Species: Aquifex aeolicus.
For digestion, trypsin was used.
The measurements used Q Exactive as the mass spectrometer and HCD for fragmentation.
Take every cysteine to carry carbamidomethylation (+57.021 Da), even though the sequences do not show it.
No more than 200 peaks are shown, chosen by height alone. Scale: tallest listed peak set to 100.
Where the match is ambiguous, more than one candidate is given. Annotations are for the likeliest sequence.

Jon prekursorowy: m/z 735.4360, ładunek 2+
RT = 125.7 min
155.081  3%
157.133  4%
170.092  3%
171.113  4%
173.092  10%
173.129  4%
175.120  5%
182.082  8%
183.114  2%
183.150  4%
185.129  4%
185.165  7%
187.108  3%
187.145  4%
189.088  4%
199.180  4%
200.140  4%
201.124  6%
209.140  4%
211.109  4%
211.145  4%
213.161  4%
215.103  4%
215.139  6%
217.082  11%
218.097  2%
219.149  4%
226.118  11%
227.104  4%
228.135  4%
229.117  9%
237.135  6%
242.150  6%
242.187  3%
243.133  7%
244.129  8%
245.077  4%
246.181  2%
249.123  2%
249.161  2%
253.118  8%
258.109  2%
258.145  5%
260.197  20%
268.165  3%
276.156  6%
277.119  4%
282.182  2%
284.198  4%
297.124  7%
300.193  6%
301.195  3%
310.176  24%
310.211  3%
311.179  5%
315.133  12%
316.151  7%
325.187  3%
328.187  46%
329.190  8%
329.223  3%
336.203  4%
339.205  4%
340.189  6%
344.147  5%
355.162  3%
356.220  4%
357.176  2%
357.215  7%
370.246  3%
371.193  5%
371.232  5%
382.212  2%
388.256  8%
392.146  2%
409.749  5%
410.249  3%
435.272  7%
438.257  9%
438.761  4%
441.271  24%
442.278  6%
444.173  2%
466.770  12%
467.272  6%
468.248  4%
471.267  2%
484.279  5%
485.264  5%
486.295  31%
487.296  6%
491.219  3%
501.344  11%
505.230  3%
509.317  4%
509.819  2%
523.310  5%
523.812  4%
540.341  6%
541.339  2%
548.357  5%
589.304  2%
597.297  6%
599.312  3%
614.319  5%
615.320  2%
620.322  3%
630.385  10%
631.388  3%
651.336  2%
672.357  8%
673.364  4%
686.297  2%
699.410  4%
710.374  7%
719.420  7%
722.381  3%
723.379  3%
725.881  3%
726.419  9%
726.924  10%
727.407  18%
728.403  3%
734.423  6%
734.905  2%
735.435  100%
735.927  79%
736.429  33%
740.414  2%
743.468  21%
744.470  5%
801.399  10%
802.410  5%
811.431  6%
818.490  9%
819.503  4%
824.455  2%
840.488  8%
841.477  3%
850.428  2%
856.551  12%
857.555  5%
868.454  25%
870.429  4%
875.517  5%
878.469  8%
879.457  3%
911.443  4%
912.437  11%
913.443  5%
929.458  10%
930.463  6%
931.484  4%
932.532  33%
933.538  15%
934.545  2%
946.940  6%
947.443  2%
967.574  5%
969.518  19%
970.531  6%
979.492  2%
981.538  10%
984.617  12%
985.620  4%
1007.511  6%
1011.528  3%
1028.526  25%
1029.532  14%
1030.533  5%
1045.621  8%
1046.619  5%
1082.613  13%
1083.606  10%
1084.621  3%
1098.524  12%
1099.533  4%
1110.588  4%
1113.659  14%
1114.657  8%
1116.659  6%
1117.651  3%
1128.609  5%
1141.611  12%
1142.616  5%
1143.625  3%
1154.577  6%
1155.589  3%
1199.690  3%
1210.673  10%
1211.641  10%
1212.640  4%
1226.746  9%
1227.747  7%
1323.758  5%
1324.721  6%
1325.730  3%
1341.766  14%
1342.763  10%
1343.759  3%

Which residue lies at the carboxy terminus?
The residue is lysine (K).

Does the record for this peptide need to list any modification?
No, none.

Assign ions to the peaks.
b2-H2O 226.118; b2-NH3 227.104; y2-H2O 242.187; b2 244.129; y2 260.197; a3 329.223; b3-H2O 339.205; b3-NH3 340.189; int. ILE 356.220; b3 357.215; y3-H2O 370.246; int. IEQ 371.193; y3-NH3 371.232; y3 388.256; b4-H2O 468.248; int. IEQI 484.279; b8²⁺ 485.264; y4 501.344; b5-NH3 597.297; b5 614.319; b5 isotope 615.320; y5 630.385; y5 isotope 631.388; a6 699.410; b6-NH3 710.374; prec-H2O²⁺ 726.419; prec-NH3²⁺ 726.924; b6 727.407; prec²⁺ 735.435; y6 743.468; y6 isotope 744.470; b7 840.488; y7 856.551; y7 isotope 857.555; y8-NH3 967.574; b8 969.518; y8 984.617; y8 isotope 985.620; b9 1082.613; y9 1113.659; y9 isotope 1114.657; b10 1210.673; y10 1226.746; y10 isotope 1227.747; b11 1323.758; y11-NH3 1324.721; y11-NH3 isotope 1325.730; y11 1341.766; y11 isotope 1342.763; y11 2nd isotope 1343.759

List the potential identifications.
KDIEQILELQLK, highly likely

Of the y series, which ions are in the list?
y2, y3, y4, y5, y6, y7, y8, y9, y10 and y11.